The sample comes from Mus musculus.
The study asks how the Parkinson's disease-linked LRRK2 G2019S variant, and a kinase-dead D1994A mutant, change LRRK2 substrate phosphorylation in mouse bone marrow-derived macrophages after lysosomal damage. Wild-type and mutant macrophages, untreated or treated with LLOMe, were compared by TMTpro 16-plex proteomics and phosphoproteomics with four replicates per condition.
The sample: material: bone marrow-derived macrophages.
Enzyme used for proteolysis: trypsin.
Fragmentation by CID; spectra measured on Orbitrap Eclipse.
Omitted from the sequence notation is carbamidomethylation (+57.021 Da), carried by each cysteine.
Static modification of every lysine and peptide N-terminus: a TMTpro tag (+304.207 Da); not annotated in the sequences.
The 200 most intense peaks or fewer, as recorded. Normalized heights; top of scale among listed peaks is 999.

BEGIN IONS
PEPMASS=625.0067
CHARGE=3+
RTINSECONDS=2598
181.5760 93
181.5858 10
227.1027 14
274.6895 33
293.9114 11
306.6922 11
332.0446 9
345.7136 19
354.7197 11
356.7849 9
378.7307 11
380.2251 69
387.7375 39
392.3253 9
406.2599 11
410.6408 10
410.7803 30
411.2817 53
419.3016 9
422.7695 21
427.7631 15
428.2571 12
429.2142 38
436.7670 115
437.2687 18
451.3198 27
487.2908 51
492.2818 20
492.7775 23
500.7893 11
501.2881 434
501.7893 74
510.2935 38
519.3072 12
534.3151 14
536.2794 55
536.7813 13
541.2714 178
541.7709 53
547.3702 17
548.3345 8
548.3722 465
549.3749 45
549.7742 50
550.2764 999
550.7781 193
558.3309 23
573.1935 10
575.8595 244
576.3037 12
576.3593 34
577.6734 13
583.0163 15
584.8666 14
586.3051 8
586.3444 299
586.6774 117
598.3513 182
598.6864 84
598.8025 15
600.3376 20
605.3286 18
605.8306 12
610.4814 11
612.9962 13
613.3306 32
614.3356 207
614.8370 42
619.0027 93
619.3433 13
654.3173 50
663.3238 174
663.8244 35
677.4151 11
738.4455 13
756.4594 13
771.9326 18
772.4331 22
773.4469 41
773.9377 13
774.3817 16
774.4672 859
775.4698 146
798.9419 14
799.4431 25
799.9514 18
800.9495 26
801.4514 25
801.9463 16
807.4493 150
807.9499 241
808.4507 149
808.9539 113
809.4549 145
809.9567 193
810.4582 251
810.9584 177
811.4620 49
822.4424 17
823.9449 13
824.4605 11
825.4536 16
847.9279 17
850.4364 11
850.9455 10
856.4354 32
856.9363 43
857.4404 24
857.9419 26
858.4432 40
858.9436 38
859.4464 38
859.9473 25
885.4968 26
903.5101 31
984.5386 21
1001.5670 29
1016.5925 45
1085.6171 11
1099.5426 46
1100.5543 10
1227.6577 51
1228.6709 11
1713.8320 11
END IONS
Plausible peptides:
#1 TQRS(ph)LEPEPK 0.99
Calculated monoisotopic mass: 1872.0003 Da
Explained intensity: 55%
Protein match: FH1/FH2 domain-containing protein 1 (Fhod1, Q6P9Q4)
Residues: 511-520
Taxon: Mus musculus
Observed mass: 1871.998 Da
Order not fixed by the main ion series: none
Explained peaks: EP internal at 227.1027, y2^2 at 274.6895, b3^2 at 345.7136, y4-18^2 at 378.7307, b4-98^2 at 380.2251, y4^2 at 387.7375, b1 at 406.2599, b4^2 at 429.2142, b5-98^2 at 436.7670, b5-98^2 iso1 at 437.2687, y1 at 451.3198, b6-98^2 at 501.2881, b6-98^2 iso1 at 501.7893, b2 at 534.3151, b6-18^2 at 541.2714, b6-18^2 iso1 at 541.7709, y2 at 548.3722, y2 iso1 at 549.3749, b6^2 at 550.2764, b6^2 iso1 at 550.7781, b7^2 at 598.8025, b8-98^2 at 614.3356, b8-98^2 iso1 at 614.8370, p-18^3 at 619.0027, b8-18^2 at 654.3173, b8^2 at 663.3238, b8^2 iso1 at 663.8244, y3 at 677.4151, y4-18 at 756.4594, y4 at 774.4672, y4 iso1 at 775.4698, y5-18 at 885.4968, y5 at 903.5101, b6-98 at 1001.5670, y6 at 1016.5925, y7-98 at 1085.6171, b6 at 1099.5426, b6 iso1 at 1100.5543, b8-98 at 1227.6577, b8-98 iso1 at 1228.6709